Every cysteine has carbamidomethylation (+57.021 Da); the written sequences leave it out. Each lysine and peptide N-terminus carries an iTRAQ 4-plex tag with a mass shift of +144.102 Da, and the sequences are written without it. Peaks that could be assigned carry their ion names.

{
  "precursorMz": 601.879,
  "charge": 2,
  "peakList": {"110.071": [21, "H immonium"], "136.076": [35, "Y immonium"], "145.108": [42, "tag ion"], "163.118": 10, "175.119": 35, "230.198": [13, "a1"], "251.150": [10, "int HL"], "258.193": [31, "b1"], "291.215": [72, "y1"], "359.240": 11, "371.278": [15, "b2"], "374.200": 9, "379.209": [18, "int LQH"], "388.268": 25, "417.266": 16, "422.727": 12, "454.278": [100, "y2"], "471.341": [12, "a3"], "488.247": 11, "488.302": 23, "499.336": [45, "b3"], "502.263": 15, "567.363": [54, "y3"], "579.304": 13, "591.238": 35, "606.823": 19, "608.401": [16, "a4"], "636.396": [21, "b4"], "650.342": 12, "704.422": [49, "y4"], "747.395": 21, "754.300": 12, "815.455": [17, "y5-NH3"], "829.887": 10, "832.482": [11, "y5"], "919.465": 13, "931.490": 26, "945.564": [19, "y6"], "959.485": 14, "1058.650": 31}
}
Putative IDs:
1) LLQHLYK (very strong, 99%)
Molecular formula: C52[13C]6H95N13[15N]2O12 | Calculated monoisotopic mass: 1201.7427 Da | Cleavages seen: 6 of 6 | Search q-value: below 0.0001 | Precursor neutral mass: 1201.743 Da | Residues the ladder does not order: none

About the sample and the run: The sample was prepared from Mus musculus. Sample details: material: sperm; itraq mix: Cmtm4 knockout and wild type. Cleavage enzyme: trypsin. Instrument of acquisition: Q Exactive.